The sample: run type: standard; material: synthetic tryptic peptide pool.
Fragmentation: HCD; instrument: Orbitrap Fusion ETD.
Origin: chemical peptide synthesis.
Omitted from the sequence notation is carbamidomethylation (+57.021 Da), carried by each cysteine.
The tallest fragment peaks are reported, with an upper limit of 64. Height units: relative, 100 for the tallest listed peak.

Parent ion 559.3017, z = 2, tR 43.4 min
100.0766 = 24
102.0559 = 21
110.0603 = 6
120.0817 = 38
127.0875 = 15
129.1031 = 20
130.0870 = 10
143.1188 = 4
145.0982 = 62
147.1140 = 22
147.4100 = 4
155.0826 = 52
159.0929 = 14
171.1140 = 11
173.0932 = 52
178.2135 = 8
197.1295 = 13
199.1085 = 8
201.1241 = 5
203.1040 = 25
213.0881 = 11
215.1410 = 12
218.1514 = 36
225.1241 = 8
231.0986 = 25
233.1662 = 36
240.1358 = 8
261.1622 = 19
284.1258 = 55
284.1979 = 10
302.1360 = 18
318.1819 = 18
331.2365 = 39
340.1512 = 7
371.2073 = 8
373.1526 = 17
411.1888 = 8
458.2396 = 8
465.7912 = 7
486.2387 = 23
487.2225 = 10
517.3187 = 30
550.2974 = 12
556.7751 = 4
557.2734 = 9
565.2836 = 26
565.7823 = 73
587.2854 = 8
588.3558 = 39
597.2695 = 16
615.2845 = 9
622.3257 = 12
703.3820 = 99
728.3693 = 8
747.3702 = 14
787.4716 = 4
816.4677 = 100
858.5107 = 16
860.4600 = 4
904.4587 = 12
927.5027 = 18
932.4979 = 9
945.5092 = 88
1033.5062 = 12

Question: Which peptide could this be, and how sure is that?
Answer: {"ATELDAWLAK": "confident, 99%"}

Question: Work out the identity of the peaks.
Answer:
* 147.1140 = y1
* 218.1514 = y2
* 331.2365 = y3
* 517.3187 = y4
* 588.3558 = y5
* 703.3820 = y6
* 816.4677 = y7
* 945.5092 = y8
* 173.0932 = b2
* 302.1360 = b3
* 129.1031 = y1-H2O
* 130.0870 = y1-NH3
* 201.1241 = y2-NH3
* 927.5027 = y8-H2O
* 155.0826 = b2-H2O
* 284.1258 = b3-H2O
* 145.0982 = a2
* 550.2974 = prec-H2O²⁺
* 203.1040 = TE-CO internal
* 213.0881 = TE-H2O internal
* 231.0986 = TE internal
* 371.2073 = AWL internal
* 373.1526 = DAW internal
* 486.2387 = LDAW internal
* 102.0559 = E immonium
* 159.0929 = W immonium

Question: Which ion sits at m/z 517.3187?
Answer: The ion at m/z 517.3187 is y4, corresponding to the last 4 residues (WLAK), charge 1+.